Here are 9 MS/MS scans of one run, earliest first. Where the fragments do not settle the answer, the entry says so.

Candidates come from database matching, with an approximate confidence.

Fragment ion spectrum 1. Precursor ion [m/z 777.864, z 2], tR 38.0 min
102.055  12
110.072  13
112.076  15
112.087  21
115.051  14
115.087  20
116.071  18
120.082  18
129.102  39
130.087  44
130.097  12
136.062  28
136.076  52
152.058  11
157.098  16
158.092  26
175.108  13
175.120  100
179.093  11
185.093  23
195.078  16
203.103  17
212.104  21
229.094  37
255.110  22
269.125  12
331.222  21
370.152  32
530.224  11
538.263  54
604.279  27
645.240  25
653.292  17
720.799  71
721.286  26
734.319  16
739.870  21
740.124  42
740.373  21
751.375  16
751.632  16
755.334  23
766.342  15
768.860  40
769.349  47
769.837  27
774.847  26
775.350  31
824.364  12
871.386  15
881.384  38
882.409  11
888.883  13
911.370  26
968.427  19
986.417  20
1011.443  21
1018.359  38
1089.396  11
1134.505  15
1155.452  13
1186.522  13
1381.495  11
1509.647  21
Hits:
1. GGNFGGR[Dimethyl]GGYGGGGGGSR - 25%
Observed mass: 1553.713 Da
Fragment ions: 112.087: Imm-R-NH3; 115.051: b2; 120.082: Imm-F; 136.076: Imm-Y; 158.092: y1-NH3; 175.120: y1; 229.094: b3; 530.224: y7-NH3; 604.279: y8; 768.860: parent-H2O^2; 769.349: parent-NH3^2; 824.364: y10; 881.384: y11

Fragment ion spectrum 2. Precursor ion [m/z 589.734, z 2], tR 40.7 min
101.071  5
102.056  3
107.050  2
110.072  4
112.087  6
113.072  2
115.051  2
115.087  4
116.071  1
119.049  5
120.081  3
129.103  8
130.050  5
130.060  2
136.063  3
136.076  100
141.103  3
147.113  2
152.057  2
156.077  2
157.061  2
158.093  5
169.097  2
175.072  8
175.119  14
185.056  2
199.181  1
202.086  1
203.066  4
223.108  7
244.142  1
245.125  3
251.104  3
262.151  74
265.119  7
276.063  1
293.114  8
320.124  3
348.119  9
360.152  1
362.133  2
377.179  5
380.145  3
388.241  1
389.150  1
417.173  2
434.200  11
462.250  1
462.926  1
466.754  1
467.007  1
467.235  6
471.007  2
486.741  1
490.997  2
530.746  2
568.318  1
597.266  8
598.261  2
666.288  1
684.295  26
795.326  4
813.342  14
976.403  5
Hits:
1. DSYESYGN[Deamidated]SR - 99%
Bonds covered: 8 of 9; Observed mass: 1177.453 Da
Fragment ions: 102.056: Imm-E; 112.087: Imm-R-NH3; 136.076: Imm-Y; 158.093: y1-NH3; 175.072: a2; 175.119: y1; 185.056: b2-H2O; 203.066: b2; 223.108: internal SY-CO; 244.142: y2-H2O; 245.125: y2-NH3; 251.104: internal SY; 262.151: y2; 265.119: internal YE-CO; 293.114: internal YE; 348.119: b3-H2O; 360.152: y3-NH3; 362.133: internal SYE-H2O; 377.179: y3; 380.145: internal SYE; 417.173: y4-NH3; 434.200: y4; 597.266: y5; 666.288: y6-H2O; 684.295: y6; 795.326: y7-H2O; 813.342: y7; 976.403: y8

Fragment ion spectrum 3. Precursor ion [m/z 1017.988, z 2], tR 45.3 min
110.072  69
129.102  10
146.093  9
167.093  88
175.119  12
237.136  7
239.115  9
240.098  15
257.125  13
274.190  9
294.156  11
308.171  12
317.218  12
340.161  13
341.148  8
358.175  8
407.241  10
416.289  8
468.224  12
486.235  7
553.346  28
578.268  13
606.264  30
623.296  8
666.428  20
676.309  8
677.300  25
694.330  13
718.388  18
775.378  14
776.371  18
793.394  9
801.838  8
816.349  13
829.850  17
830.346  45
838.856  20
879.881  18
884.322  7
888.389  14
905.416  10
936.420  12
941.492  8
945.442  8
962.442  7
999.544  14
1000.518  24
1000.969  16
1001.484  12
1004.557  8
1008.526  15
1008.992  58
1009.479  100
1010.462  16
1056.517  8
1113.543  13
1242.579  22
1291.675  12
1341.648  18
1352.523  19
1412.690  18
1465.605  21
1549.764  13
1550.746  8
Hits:
1. QQTQHAVEGDC[Carbamidomethyl]DIH[Carbamidomethyl]VLK - 50%
Observed mass: 2033.961 Da
Fragment ions: 110.072: Imm-H; 129.102: y1-H2O; 239.115: b2-H2O; 240.098: b2-NH3; 257.125: b2; 294.156: internal H[Carbamidomethyl]V; 308.171: internal IH[Carbamidomethyl]; 340.161: b3-H2O; 341.148: b3-NH3; 358.175: b3; 407.241: internal IH[Carbamidomethyl]V; 468.224: b4-H2O; 486.235: b4; 553.346: y4; 606.264: b5-NH3; 623.296: b5; 666.428: y5; 676.309: b6-H2O; 677.300: b6-NH3; 694.330: b6; 775.378: y13^2; 776.371: b7-NH3; 793.394: b7; 829.850: b14-H2O^2; 830.346: b14-NH3^2; 838.856: b14^2; 879.881: b15-NH3^2; 888.389: b15^2; 905.416: b8-NH3; 936.420: b16-NH3^2; 941.492: y7; 945.442: y16-NH3^2; 962.442: b9-NH3; 1008.992: parent-H2O^2; 1009.479: parent-NH3^2; 1056.517: y8; 1113.543: y9; 1242.579: y10; 1341.648: y11; 1352.523: b12-NH3; 1412.690: y12; 1465.605: b13-NH3; 1549.764: y13

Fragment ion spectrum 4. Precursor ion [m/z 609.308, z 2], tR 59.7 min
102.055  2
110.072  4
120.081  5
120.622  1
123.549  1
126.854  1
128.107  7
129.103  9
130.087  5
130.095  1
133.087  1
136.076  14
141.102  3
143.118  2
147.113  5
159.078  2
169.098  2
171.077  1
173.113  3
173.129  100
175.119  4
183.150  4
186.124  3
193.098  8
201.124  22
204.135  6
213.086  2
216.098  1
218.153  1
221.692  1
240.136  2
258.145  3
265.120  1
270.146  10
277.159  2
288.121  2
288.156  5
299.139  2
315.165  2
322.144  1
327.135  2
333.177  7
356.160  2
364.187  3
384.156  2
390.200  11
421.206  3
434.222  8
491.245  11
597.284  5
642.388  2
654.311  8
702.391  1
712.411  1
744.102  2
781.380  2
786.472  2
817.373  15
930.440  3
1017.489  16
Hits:
1. SISLYYTGE[Carbamidomethyl]K - 75%
Observed mass: 1216.601 Da
Fragment ions: 129.103: y1-H2O; 130.087: y1-NH3; 136.076: Imm-Y; 147.113: y1; 159.078: internal TG; 173.129: a2; 201.124: b2; 265.120: internal YT; 270.146: b3-H2O; 288.156: b3; 299.139: internal YY-CO; 315.165: y2-H2O; 327.135: internal YY; 333.177: y2; 364.187: internal SLY; 390.200: y3; 491.245: y4; 654.311: y5; 817.373: y6; 1017.489: y8

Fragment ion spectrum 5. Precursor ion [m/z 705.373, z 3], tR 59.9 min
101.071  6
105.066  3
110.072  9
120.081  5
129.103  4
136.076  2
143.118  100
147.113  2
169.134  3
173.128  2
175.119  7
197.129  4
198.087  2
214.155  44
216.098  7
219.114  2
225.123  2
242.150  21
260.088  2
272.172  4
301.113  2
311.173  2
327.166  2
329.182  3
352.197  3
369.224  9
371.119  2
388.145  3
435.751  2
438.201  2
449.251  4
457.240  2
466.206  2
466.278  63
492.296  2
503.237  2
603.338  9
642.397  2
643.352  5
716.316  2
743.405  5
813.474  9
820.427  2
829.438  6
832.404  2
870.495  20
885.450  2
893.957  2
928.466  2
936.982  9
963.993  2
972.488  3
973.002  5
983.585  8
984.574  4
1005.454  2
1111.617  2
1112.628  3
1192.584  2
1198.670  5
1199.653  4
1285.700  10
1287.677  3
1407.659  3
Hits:
1. [Carbamidomethyl]-LASQGDSISSQLGPIHPPPR - 70%
Observed mass: 2113.097 Da
Fragment ions: 101.071: Imm-Q; 110.072: Imm-H; 143.118: a1; 175.119: y1; 198.087: internal SQ-H2O; 214.155: a2; 216.098: internal SQ; 242.150: b2; 260.088: internal GDS; 272.172: y2; 301.113: internal QGD; 311.173: b3-H2O; 329.182: b3; 352.197: y3-NH3; 369.224: y3; 388.145: internal SQGD; 435.751: y8^2; 449.251: y4-NH3; 457.240: b4; 466.278: y4; 492.296: y9^2; 603.338: y5; 643.352: y12^2; 716.316: b7; 743.405: y14^2; 813.474: y7; 820.427: y16-H2O^2; 829.438: y16^2; 870.495: y8; 928.466: y18-NH3^2; 936.982: y18^2; 963.993: y19-NH3^2; 983.585: y9; 1198.670: y11; 1285.700: y12

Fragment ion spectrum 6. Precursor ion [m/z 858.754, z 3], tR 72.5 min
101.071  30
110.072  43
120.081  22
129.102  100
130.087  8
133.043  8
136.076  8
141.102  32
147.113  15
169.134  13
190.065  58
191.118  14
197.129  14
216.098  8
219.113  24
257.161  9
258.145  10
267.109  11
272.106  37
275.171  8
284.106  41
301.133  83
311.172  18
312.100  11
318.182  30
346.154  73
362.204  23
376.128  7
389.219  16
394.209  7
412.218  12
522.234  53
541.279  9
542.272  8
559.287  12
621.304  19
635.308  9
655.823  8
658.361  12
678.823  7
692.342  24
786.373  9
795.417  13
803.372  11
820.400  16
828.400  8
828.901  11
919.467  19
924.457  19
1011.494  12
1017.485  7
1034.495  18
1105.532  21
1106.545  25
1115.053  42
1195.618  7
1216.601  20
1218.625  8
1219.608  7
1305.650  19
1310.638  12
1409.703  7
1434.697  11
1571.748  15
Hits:
1. C[Carbamidomethyl]K[Carbamidomethyl]PVNTFVHESLADVQAVC[Carbamidomethyl]SQK - 40%
2. [Carbamidomethyl]-C[Carbamidomethyl]KPVNTFVHESLADVQAVC[Carbamidomethyl]SQK - 30%
Too few site-determining ions to place the modification firmly.
Observed mass: 2573.240 Da
Fragment ions for the first candidate: 101.071: Imm-Q; 110.072: Imm-H; 120.081: Imm-F; 129.102: y1-H2O; 130.087: y1-NH3; 133.043: a1; 147.113: y1; 169.134: internal PV-CO; 197.129: internal PV; 216.098: internal NT; 257.161: y2-H2O; 258.145: y2-NH3; 267.109: internal HE; 275.171: y2; 311.172: internal PVN; 346.154: b2; 362.204: y3; 376.128: internal C[Carbamidomethyl]SQ; 412.218: internal PVNT; 522.234: y4; 542.272: b4; 559.287: internal PVNTF; 621.304: y5; 635.308: b10^2; 658.361: internal PVNTFV; 678.823: b11^2; 692.342: y6; 786.373: y14^2; 803.372: y7-NH3; 820.400: y7; 828.400: b14^2; 828.901: b14^2 iso1; 919.467: y8; 1034.495: y9; 1105.532: y10; 1106.545: y20-NH3^2; 1115.053: y20^2; 1218.625: y11; 1305.650: y12; 1434.697: y13; 1571.748: y14

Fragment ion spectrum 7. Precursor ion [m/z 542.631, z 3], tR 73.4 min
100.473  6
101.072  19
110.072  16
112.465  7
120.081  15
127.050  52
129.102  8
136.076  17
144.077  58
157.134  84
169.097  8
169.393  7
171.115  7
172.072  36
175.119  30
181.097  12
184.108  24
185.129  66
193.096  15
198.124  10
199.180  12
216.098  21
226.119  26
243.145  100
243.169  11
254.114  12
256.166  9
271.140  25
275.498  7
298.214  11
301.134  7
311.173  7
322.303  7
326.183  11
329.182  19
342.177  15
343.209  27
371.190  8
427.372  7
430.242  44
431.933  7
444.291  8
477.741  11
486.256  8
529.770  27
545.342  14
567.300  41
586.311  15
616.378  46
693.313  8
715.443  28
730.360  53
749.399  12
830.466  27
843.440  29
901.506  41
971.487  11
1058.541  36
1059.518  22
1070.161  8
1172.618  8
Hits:
1. [Carbamidomethyl]-NVALLSQLYHSPAR - 85%
Bonds covered: 12 of 13; Observed mass: 1624.871 Da
Fragment ions: 101.072: Imm-Q; 110.072: Imm-H; 136.076: Imm-Y; 144.077: a1; 157.134: internal AL-CO; 169.097: internal PA; 172.072: b1; 175.119: y1; 185.129: internal AL; 216.098: internal SQ; 243.145: a2; 254.114: b2-NH3; 271.140: b2; 298.214: internal ALL; 311.173: internal LSQ-H2O; 326.183: y3-NH3; 329.182: internal LSQ; 342.177: b3; 343.209: y3; 430.242: y4; 477.741: y8-NH3^2; 486.256: y8^2; 529.770: y9^2; 567.300: y5; 586.311: y10^2; 730.360: y6; 843.440: y7; 1058.541: y9

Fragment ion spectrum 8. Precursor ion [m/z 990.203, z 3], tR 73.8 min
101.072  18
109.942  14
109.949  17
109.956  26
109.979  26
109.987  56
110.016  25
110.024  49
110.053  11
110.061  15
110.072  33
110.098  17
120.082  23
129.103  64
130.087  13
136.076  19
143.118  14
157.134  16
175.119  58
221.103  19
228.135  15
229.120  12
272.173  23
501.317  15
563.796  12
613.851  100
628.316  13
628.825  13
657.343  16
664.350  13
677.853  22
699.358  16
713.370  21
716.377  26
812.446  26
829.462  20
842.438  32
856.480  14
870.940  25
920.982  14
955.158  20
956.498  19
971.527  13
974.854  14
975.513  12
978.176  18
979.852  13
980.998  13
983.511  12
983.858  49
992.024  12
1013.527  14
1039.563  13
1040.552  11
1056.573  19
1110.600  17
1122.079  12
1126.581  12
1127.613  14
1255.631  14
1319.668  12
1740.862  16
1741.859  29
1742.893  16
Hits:
1. ALKEQREEAAEVASLDVANIISGSGRPR with an M+2 precursor - 90%
Bonds covered: 13 of 27; Observed mass: 2967.587 Da (M+2 peak)
Fragment ions: 101.072: Imm-Q; 157.134: a2; 175.119: y1; 228.135: internal NI; 272.173: y2; 563.796: b10^2; 613.851: y12^2; 628.316: b11^2; 677.853: b12^2; 699.358: y7-NH3; 713.370: b13^2; 716.377: y7; 812.446: y8-NH3; 829.462: y8; 856.480: y17^2; 870.940: b16^2; 920.982: y18^2; 956.498: y19^2; 983.511: parent-H2O^3; 983.858: parent-NH3^3; 992.024: y20^2; 1039.563: y10-NH3; 1056.573: y10; 1110.600: y11-NH3; 1126.581: b10; 1127.613: y11; 1255.631: b11; 1740.862: b16; 1741.859: b16 iso1

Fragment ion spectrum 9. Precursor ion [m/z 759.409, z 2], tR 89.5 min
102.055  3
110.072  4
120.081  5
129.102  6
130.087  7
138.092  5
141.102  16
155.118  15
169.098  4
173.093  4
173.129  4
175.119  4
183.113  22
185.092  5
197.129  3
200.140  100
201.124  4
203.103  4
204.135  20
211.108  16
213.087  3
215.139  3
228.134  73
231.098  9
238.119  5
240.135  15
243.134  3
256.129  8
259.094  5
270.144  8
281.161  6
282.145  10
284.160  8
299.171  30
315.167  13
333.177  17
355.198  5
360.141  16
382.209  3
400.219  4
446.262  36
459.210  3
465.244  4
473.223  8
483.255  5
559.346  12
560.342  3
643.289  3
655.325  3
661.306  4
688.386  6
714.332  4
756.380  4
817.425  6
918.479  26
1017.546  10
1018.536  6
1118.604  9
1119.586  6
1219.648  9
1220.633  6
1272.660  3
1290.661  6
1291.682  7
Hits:
1. NLATTVTEEILE[Carbamidomethyl]K - 70%
2. NLATTVTEEILEK[Carbamidomethyl] - 5%
Too few site-determining ions to place the modification firmly.
Observed mass: 1516.803 Da
Fragment ions for the first candidate: 102.055: Imm-E; 129.102: y1-H2O; 130.087: y1-NH3; 173.093: internal AT; 173.129: internal TV-CO; 183.113: internal TV-H2O; 185.092: internal TT-H2O; 200.140: a2; 201.124: internal TV; 203.103: internal TT; 211.108: b2-NH3; 213.087: internal TE-H2O; 215.139: internal EI-CO; 228.134: b2; 231.098: internal TE; 243.134: internal EI; 259.094: internal EE; 281.161: b3-H2O; 282.145: b3-NH3; 299.171: b3; 315.167: y2-H2O; 333.177: y2; 360.141: internal TEE; 382.209: b4-H2O; 400.219: b4; 446.262: y3; 459.210: internal VTEE; 473.223: internal TEEI; 483.255: b5-H2O; 559.346: y4; 688.386: y5; 817.425: y6; 918.479: y7; 1017.546: y8; 1118.604: y9; 1219.648: y10; 1272.660: y11-H2O

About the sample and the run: Species in the dataset: Escherichia coli and Homo sapiens. The study presents Orthogonal Organic Phase Separation (OOPS), a method that enriches RNA-binding proteins from the interface of an acid guanidinium-phenol-chloroform extraction, for proteomics. It is applied to human cell lines and E. coli, including UV-crosslinked versus non-crosslinked samples and a cell-cycle arrest model. UV crosslinking of cells, OOPS interface enrichment of RNA-protein complexes, RNase release of proteins, tryptic digestion; nanoLC C18 50 cm, data-dependent top-20 HCD on Q Exactive (HEK293) or Orbitrap Lumos. Experimental condition: strain: HEK-293; material: cells; method: Q Exactive, data-dependent HCD, unlabeled. The protease used was trypsin. Fragmentation was carried out by HCD.